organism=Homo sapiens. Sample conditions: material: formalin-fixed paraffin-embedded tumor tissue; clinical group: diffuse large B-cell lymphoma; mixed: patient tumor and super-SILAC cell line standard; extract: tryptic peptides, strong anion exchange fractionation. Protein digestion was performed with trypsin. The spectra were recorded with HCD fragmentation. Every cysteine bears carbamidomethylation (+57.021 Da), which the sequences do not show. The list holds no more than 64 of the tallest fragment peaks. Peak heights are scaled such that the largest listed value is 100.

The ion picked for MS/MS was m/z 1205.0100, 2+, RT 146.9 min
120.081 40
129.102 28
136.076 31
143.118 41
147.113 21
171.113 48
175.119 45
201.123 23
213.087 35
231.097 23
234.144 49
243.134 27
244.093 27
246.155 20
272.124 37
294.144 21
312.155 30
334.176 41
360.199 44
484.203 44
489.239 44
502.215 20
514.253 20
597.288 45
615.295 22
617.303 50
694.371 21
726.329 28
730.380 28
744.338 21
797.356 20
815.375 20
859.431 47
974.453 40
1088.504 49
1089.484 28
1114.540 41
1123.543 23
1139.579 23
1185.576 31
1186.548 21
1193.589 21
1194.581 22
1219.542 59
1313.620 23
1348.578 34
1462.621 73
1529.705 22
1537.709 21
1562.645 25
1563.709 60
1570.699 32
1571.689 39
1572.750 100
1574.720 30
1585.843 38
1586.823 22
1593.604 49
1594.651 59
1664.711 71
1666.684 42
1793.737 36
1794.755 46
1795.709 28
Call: ETVGDLEAMNEMNDELQENAR with an M+1 precursor - fairly confident, 90%
Modified residues: none
Formula: C95H154N28O41S2
Monoisotopic mass: 2407.0268 Da
Bond coverage: 17 of 20
Protein match: Dynactin subunit 1 (DCTN1, Q14203)
Species: Homo sapiens
Order not shown by the fragments: E1-T2, V3-D5
Marked peaks:
120.081 40 ?
129.102 28 ?
136.076 31 ?
143.118 41 ?
147.113 21 ?
171.113 48 ?
175.119 45 y(1)
201.123 23 internal-TV
213.087 35 b(2)-H2O
231.097 23 b(2)
234.144 49 ?
243.134 27 internal-LE
244.093 27 internal-NE
246.155 20 y(2)
272.124 37 internal-VGD
294.144 21 ?
312.155 30 b(3)-H2O
334.176 41 ?
360.199 44 y(3)
484.203 44 b(5)-H2O
489.239 44 y(4)
502.215 20 b(5)
514.253 20 ?
597.288 45 b(6)-H2O
615.295 22 b(6)
617.303 50 y(5)
694.371 21 ?
726.329 28 b(7)-H2O
730.380 28 y(6)
744.338 21 b(7)
797.356 20 b(8)-H2O
815.375 20 b(8)
859.431 47 y(7)
974.453 40 y(8)
1088.504 49 y(9)
1089.484 28 y(19)++
1114.540 41 ?
1123.543 23 ?
1139.579 23 ?
1185.576 31 ?
1186.548 21 ?
1193.589 21 ?
1194.581 22 ?
1219.542 59 y(10)
1313.620 23 ?
1348.578 34 y(11)
1462.621 73 y(12)
1529.705 22 ?
1537.709 21 ?
1562.645 25 ?
1563.709 60 ?
1570.699 32 ?
1571.689 39 ?
1572.750 100 ?
1574.720 30 ?
1585.843 38 ?
1586.823 22 ?
1593.604 49 ?
1594.651 59 ?
1664.711 71 y(14)
1666.684 42 ?
1793.737 36 y(15)
1794.755 46 y(15) isotope
1795.709 28 ?